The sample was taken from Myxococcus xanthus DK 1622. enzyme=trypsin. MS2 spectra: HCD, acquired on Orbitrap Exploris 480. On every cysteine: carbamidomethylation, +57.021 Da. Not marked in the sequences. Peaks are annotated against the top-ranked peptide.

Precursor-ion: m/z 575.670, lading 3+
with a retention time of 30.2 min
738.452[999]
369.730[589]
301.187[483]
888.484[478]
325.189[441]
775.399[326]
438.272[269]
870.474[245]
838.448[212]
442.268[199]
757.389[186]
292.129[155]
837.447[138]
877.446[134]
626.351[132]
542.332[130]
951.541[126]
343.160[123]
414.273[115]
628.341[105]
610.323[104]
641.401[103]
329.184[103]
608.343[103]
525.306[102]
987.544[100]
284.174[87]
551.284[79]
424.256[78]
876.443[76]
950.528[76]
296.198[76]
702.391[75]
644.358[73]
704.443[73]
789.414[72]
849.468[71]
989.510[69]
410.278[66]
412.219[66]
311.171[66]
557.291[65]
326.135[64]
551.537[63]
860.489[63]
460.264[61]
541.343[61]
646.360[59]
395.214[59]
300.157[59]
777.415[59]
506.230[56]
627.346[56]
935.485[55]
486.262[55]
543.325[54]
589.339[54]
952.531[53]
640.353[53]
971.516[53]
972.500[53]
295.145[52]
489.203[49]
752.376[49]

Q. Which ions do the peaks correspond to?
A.
301.187,y3 +PGK
414.273,y4 +I
542.332,y5 +Q
641.401,y6 +V
738.452,y7 +P
369.730,y7^2
300.157,b3 +EGL
646.360,b6 +FKA
775.399,b7 +E
888.484,b8 +I
987.544,b9 +V
525.306,y5-NH3
628.341,b6-H2O
757.389,b7-H2O
870.474,b8-H2O
860.489,a8
296.198,VPV internal
311.171,KAE-H2O internal
325.189,PVQ internal
329.184,KAE internal
424.256,VPVQ internal
438.272,PVQI internal
442.268,KAEI internal

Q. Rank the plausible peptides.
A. EGLFKAEIVPVQIPGK, 0.99

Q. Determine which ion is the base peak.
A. The peak at m/z 738.452 belongs to y7, i.e. the last 7 residues (PVQIPGK), charge 1+.

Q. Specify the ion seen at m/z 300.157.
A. m/z 300.157 is assigned as b3, that is, the first 3 residues (EGL), charge 1+.

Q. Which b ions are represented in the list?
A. b3, b6, b7, b8 and b9.